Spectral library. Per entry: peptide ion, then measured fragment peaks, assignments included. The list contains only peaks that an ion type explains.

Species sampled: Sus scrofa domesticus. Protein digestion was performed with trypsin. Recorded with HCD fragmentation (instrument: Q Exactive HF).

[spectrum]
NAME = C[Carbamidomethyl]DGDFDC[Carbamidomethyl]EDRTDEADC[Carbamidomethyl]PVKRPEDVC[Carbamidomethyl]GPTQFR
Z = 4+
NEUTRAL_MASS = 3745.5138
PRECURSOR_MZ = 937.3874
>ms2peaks
(276.065,58%) = b2
(333.087,28%) = b3
(430.103,16%) = b4-H2O
(448.114,44%) = b4
(648.344,11%) = y5
(649.318,21%) = y16+++
(705.369,21%) = y6
(710.211,11%) = b6
(865.399,15%) = y7
(878.415,16%) = y22+++
(893.459,78%) = y15++
(916.757,15%) = y23+++
(932.893,17%) = precursor-H2O++++
(933.135,50%) = precursor-NH3++++
(933.384,61%) = precursor-NH3++++ M+1
(964.467,59%) = y8
(973.472,100%) = y16++
(1013.120,38%) = y25+++
(1030.987,22%) = y17++
(1051.456,49%) = y26+++
(1066.506,19%) = y18++
(1079.494,11%) = y9
(1100.478,55%) = y27+++
(1131.024,19%) = y19++
(1138.820,17%) = y28+++
(1157.829,72%) = y29+++
(1196.170,26%) = y30+++
(1305.585,24%) = y11
Certainty: very strong, 99%

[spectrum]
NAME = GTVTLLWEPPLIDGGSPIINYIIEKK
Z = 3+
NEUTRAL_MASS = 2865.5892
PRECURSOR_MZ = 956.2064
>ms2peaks
(211.145,6%) = int(PL)
(215.139,5%) = int(TL)
(240.135,11%) = b3-H2O
(275.208,8%) = y2
(308.198,8%) = int(PPL)
(316.129,5%) = int(WE)
(341.184,10%) = b4-H2O
(355.199,5%) = int(GSPI)
(359.193,6%) = b4
(404.252,5%) = y3
(421.281,8%) = int(PPLI)
(454.266,15%) = y7++
(472.278,4%) = b5
(517.335,8%) = y4
(536.309,11%) = int(PPLID)
(567.350,9%) = y9++
(630.418,4%) = y5
(753.431,4%) = b7-H2O
(907.521,7%) = y7
(935.535,5%) = y17++
(975.056,7%) = y18-H2O++
(984.065,100%) = y18++
(1039.585,4%) = y19-H2O++
(1230.747,14%) = y10
(1431.832,12%) = y13
(1546.854,18%) = y14
(1659.931,5%) = y15
(1870.082,5%) = y17
Certainty: very strong, 99%